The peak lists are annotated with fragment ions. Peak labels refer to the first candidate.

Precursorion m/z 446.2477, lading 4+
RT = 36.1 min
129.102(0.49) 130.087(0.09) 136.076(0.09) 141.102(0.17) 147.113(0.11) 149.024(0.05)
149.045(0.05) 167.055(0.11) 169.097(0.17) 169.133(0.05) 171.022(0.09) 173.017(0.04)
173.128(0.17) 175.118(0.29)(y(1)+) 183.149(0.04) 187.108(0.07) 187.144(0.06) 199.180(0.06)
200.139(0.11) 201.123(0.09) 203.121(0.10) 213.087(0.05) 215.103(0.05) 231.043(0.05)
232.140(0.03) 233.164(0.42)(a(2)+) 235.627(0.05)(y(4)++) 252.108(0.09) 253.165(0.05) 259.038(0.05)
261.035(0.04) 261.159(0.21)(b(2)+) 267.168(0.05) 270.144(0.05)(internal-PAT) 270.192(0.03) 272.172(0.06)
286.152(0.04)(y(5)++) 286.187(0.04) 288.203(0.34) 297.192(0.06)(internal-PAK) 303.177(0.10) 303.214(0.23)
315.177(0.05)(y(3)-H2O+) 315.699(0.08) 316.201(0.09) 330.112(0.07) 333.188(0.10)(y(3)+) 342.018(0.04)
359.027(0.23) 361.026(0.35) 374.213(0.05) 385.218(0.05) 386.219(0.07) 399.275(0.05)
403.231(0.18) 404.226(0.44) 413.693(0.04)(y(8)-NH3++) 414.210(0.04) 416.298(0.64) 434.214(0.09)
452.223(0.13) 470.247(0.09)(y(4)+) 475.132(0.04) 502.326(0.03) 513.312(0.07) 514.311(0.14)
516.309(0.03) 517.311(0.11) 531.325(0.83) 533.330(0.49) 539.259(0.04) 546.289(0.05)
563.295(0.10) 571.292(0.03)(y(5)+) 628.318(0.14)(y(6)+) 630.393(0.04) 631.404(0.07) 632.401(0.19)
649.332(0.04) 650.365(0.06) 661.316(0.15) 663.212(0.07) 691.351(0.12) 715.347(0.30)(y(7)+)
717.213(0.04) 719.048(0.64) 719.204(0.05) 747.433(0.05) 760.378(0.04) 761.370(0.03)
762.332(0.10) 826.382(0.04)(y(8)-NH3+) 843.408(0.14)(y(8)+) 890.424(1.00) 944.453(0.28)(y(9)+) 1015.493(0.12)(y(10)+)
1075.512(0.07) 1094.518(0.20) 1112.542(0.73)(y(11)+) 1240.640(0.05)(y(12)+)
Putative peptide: IFIPAKPATQSGTHGTR
Confidence in the match: 99%
Formula: C79H128N24O23 | Cleavages seen: 12 of 16 | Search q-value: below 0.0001 | Order not shown by the fragments: I1-F2, I3-A5, G15-T16

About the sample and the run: In terms of species, the sample is from Schistosoma mansoni. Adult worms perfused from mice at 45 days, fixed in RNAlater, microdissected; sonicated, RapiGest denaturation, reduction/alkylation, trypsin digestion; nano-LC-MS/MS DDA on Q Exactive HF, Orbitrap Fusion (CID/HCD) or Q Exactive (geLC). Sample details: material: male head; time: adult, 45 days after mouse infection; sex: male. Digestion protease: trypsin.